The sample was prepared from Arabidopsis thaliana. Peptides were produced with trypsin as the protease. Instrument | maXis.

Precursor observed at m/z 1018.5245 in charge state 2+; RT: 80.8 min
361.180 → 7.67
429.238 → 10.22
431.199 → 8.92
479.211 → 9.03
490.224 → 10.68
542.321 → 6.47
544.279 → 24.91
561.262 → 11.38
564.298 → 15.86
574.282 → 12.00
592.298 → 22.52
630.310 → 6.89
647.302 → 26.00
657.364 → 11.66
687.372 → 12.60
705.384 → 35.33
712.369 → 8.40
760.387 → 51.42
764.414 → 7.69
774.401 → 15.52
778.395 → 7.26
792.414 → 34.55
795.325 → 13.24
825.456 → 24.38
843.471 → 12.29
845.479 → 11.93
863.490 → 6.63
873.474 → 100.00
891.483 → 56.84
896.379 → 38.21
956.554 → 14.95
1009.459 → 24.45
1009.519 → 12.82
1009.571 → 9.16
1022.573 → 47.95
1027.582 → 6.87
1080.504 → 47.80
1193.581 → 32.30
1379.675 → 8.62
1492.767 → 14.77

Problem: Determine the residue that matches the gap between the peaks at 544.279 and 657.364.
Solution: That is a gap of 113.085, so it matches leucine or isoleucine (L/I) (residue mass 113.084).

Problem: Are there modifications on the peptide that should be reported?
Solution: Yes, the following: oxidation on M13.

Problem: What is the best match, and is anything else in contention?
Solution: MLADILSVLALTM[Oxidation]SAEGER
How sure: 0.99
Lower-ranked matches: nothing close

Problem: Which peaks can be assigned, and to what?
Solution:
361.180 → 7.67 [y3]
429.238 → 10.22 [?]
431.199 → 8.92 [b4]
479.211 → 9.03 [?]
490.224 → 10.68 [y4]
542.321 → 6.47 [?]
544.279 → 24.91 [b5]
561.262 → 11.38 [y5]
564.298 → 15.86 [?]
574.282 → 12.00 [?]
592.298 → 22.52 [?]
630.310 → 6.89 [?]
647.302 → 26.00 [?]
657.364 → 11.66 [b6]
687.372 → 12.60 [?]
705.384 → 35.33 [?]
712.369 → 8.40 [?]
760.387 → 51.42 [?]
764.414 → 7.69 [?]
774.401 → 15.52 [?]
778.395 → 7.26 [?]
792.414 → 34.55 [?]
795.325 → 13.24 [y7]
825.456 → 24.38 [b8-H2O]
843.471 → 12.29 [b8]
845.479 → 11.93 [?]
863.490 → 6.63 [?]
873.474 → 100.00 [?]
891.483 → 56.84 [?]
896.379 → 38.21 [y8]
956.554 → 14.95 [b9]
1009.459 → 24.45 [y9]
1009.519 → 12.82 [parent-H2O²⁺]
1009.571 → 9.16 [b10-H2O]
1022.573 → 47.95 [?]
1027.582 → 6.87 [b10]
1080.504 → 47.80 [y10]
1193.581 → 32.30 [y11]
1379.675 → 8.62 [y13]
1492.767 → 14.77 [y14]

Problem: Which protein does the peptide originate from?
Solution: 26S proteasome non-ATPase regulatory subunit 2 homolog B (RPN1B, Q6XJG8), residues 115 to 133 (other genes whose proteins hold it: 2).

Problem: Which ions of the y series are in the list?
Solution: y3, y4, y5, y7, y8, y9, y10, y11, y13 and y14.